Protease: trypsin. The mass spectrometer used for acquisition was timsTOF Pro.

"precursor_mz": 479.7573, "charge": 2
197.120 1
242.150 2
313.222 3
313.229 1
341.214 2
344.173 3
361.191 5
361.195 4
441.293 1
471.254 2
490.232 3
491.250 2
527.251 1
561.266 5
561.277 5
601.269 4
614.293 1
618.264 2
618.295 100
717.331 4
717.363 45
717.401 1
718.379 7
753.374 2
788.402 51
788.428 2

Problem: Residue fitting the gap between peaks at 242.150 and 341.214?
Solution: The gap amounts to 99.064; the matching residue is valine (V) at residue mass 99.068.

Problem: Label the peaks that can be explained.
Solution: b3 at 242.15; a4 at 313.22; b4 at 341.21; y2-NH3 at 344.17; y2 at 361.20; precursor-NH3²⁺ at 471.25; y3 at 490.23; y4 at 561.28; y5-NH3 at 601.27; y5 at 618.30; y6 at 717.36; y7 at 788.40

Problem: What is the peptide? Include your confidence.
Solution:
1) GLAVGAEWR | very strong

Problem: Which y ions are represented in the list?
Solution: y2, y3, y4, y5, y6 and y7.

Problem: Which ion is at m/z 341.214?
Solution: What appears at m/z 341.214 is b4, namely the first 4 residues (GLAV), charge 1+.

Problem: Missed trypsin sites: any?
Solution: None present.

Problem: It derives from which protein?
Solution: TonB-dependent receptor (CC_3013, Q9A430), residues 663 to 671.